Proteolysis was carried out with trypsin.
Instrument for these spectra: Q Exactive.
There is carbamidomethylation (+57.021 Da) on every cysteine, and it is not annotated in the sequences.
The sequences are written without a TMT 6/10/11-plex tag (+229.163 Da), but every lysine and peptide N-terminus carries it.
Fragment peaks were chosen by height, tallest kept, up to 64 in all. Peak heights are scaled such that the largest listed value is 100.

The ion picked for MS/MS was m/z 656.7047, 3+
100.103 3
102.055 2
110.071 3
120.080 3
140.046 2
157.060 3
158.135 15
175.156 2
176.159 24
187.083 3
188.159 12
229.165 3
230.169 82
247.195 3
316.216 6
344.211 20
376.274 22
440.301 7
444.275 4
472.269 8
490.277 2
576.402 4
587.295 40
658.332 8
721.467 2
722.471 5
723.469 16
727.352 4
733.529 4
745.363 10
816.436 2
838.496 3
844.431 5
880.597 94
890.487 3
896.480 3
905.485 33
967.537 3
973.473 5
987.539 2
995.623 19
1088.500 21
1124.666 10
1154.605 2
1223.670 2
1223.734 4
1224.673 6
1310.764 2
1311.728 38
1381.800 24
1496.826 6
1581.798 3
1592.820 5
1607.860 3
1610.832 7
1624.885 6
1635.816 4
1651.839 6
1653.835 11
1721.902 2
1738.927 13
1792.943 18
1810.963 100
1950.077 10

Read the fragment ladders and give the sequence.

In neutral form, the 3+ precursor at m/z 656.7047 has a mass of 1967.092 Da.

y ions: C-terminus first, starting mass water plus a proton (19.018):
y1 376.274: +357.256 = K(+229.16)
y2 733.529: +357.255 = K(+229.16)
y3 880.597: +147.068 = F
y4 995.623: +115.026 = D
y5 1124.666: +129.043 = E
y6 1223.734: +99.068 = V
y7 1310.764: +87.030 = S
y8 1381.800: +71.036 = A
y9 1496.826: +115.026 = D
y10 1624.885: +128.059 = Q
From the final y ion to the full peptide (MH+): 343.21 = N with the terminal +229.16

b series (read from the N-terminus; start 1.007, a proton):
b1 344.211: +343.204 = N with the terminal +229.16
b2 472.269: +128.058 = Q
b3 587.295: +115.026 = D
b4 658.332: +71.037 = A
b5 745.363: +87.031 = S
b6 844.431: +99.068 = V
b7 973.473: +129.042 = E
b8 1088.500: +115.027 = D
b10 1592.820: +504.320 = possibly F + K(+229.16) (order not shown)
Whole peptide (MH+, less water) minus the last b ion: 357.27 = K(+229.16)

With a calculated mass of 1967.093 Da, NQDASVEDFKK is the matched peptide.

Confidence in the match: 0.99
Fragment assignments:
| m/z | ion |
|---|---|
| 376.274 | y1 |
| 733.529 | y2 |
| 880.597 | y3 |
| 995.623 | y4 |
| 1124.666 | y5 |
| 1223.734 | y6 |
| 1310.764 | y7 |
| 1381.800 | y8 |
| 1496.826 | y9 |
| 1624.885 | y10 |
| 344.211 | b1 |
| 472.269 | b2 |
| 587.295 | b3 |
| 658.332 | b4 |
| 745.363 | b5 |
| 844.431 | b6 |
| 973.473 | b7 |
| 1088.500 | b8 |
| 1592.820 | b10 |
| 1607.860 | y10-NH3 |
| 727.352 | b5-H2O |
| 316.216 | a1 |
| 444.275 | a2 |
| 816.436 | a6 |
| 102.055 | immonium E |
| 120.080 | immonium F |
| 230.169 | intact tag |